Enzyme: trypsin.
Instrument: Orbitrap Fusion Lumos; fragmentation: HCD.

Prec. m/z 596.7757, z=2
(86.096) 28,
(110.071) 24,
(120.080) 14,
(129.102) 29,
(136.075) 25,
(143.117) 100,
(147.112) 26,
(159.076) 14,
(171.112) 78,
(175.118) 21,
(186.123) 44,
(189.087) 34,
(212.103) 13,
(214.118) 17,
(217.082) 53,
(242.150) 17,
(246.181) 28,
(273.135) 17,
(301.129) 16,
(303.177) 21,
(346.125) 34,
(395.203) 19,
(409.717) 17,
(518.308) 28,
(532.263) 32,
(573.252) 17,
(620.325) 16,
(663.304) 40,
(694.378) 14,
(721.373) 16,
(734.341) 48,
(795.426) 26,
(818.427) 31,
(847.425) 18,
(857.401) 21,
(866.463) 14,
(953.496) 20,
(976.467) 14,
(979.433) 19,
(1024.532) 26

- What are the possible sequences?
  * SEELAMHYGR (99%)

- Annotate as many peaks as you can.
  175.118 -> y(1); 395.203 -> y(3); 532.263 -> y(4); 663.304 -> y(5); 734.341 -> y(6); 847.425 -> y(7); 976.467 -> y(8); 217.082 -> b(2); 346.125 -> b(3); 189.087 -> a(2); 86.096 -> imm. L/I; 110.071 -> imm. H; 136.075 -> imm. Y

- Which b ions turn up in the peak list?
  b2 and b3.

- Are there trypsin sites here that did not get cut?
  None.